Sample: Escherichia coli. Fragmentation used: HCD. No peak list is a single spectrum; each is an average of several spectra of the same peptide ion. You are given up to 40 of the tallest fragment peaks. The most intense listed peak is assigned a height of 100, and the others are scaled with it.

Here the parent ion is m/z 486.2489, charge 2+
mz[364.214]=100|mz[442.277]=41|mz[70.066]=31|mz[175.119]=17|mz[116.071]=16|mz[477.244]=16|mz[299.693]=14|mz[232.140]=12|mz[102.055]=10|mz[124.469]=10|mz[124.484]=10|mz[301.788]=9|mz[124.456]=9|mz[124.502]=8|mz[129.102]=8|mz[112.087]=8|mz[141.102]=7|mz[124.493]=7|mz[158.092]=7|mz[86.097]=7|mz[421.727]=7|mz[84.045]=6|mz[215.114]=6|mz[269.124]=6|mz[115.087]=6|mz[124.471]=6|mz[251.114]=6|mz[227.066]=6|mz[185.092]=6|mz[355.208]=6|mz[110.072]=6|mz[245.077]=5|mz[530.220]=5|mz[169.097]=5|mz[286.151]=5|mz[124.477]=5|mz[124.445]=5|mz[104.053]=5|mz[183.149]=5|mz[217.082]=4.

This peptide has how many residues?
8 residues long.

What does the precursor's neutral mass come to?
970.483 Da [(m/z − 1.00728) × 2].

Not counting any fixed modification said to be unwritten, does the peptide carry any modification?
No reportable modification.

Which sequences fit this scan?
EDERPIGR
Match confidence: high, 99%
Lower-ranked matches: none in contention

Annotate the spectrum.
364.214 y6++ | 442.277 y4+ | 70.066 imm P | 175.119 y1+ | 477.244 precursor-H2O++ | 299.693 y5++ | 232.140 y2+ | 102.055 a1+ | 112.087 imm R-NH3 | 158.092 y1-NH3+ | 86.097 imm L/I | 421.727 y7++ | 84.045 imm E-H2O | 215.114 y2-NH3+ | 227.066 b2-H2O+ | 355.208 y6-H2O++ | 245.077 b2+ | 530.220 b4+ | 286.151 int(ER) | 217.082 a2+

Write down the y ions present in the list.
y1, y2, y4, y5, y6 and y7.

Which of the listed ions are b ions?
b2 and b4.